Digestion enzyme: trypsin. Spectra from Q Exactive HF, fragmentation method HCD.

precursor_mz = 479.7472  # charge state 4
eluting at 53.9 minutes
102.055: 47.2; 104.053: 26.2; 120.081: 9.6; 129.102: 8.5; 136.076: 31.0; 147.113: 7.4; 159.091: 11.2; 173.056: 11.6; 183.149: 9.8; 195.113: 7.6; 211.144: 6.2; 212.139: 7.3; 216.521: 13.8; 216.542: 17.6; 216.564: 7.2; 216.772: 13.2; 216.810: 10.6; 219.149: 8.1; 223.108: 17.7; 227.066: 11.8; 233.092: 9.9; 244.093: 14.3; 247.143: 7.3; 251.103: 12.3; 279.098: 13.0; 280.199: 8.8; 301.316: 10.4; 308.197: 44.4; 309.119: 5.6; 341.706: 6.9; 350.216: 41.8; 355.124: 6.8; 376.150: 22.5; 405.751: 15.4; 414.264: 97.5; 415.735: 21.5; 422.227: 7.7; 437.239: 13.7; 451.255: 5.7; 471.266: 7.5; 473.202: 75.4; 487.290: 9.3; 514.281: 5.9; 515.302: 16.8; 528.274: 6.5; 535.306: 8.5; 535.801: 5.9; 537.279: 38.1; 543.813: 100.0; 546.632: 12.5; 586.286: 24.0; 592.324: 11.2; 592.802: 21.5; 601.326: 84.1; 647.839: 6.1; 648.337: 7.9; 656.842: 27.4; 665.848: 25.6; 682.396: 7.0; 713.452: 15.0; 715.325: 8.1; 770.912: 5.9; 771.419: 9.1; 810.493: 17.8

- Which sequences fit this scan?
  YDPPLEDGAMPSARLRK (high)

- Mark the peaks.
  102.055 (immonium E), 104.053 (immonium M), 129.102 (y1-H2O), 136.076 (immonium Y), 147.113 (y1), 173.056 (int. DG), 183.149 (int. PL-CO), 195.113 (int. PP), 211.144 (int. PL), 244.093 (int. DGA), 251.103 (a2), 279.098 (b2), 308.197 (int. PPL), 376.150 (b3), 405.751 (y7-NH3++), 414.264 (y7++), 437.239 (int. PPLE), 471.266 (y8-NH3++), 473.202 (b4), 514.281 (y14+++), 515.302 (y9++), 543.813 (y10++), 546.632 (y15+++), 586.286 (b5), 592.324 (y11-H2O++), 601.326 (y11++), 656.842 (y12-H2O++), 665.848 (y12++), 715.325 (b6), 770.912 (y14++), 771.419 (y14++ iso1), 810.493 (y7-NH3)

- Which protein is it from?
  F-actin-capping protein subunit beta (Capzb, P47757), residues 79 to 95.

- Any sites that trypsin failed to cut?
  Yes, 2: after R14 and R16.

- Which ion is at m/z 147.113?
  m/z 147.113 corresponds to y1, i.e. the last residue (K), charge 1+.